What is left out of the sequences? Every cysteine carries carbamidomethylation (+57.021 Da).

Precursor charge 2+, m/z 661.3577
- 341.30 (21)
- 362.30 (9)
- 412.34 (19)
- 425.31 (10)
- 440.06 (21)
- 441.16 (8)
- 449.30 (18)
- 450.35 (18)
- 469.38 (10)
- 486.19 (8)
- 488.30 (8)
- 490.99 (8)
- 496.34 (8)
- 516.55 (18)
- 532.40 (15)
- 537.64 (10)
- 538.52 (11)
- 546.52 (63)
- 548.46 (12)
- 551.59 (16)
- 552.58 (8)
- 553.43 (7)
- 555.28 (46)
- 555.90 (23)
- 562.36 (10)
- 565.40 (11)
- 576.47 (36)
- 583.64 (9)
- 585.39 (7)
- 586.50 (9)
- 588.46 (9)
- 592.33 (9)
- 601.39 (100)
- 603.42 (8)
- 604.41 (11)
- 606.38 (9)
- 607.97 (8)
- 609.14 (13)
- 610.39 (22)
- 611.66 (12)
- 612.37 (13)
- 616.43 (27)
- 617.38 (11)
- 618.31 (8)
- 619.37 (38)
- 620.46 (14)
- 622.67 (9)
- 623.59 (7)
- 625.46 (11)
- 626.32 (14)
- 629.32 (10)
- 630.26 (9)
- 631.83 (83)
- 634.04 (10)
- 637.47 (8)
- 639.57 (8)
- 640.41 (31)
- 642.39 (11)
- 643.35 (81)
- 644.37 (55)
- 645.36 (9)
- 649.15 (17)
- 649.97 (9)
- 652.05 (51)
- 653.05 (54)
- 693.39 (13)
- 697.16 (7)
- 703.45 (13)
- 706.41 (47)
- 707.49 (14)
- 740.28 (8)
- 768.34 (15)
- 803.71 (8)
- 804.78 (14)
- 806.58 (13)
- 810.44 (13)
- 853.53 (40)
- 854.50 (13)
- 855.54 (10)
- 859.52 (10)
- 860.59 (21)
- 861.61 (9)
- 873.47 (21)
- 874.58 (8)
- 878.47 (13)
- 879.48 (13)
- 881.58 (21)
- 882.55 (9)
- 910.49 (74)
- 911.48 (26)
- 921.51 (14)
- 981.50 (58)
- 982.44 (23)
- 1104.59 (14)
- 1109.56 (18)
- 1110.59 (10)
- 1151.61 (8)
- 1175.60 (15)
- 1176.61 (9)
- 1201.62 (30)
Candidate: VLQAGFSGLSGGTK
Reliability: 0.99
Theoretical neutral mass: 1320.7038 Da
Cleavages seen: 10 of 13
Fragment matches:
y4 362.30
y5 449.30
y6 562.36
y7 619.37
y8 706.41
y9 853.53
y10 910.49
y11 981.50
y12 1109.56
y12^2 555.28
b3 341.30
b4 412.34
b5 469.38
b6 616.43
b7 703.45
b9 873.47
b13 1175.60
precursor-H2O^2 652.05
b6 13C 617.38
y7 13C 620.46
y8 13C 707.49
y9 13C 854.50
b9 13C 874.58
y10 13C 911.48
y11 13C 982.44
y12 13C 1110.59
b13 13C 1176.61

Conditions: Source organism: Chlamydomonas reinhardtii. Experimental condition: run type: fraction series; material: whole cells; fraction: 50. The protein sample was treated with trypsin for digestion. Peptide fragmentation: CID. Expect fragment mass errors of up to 0.5 m/z.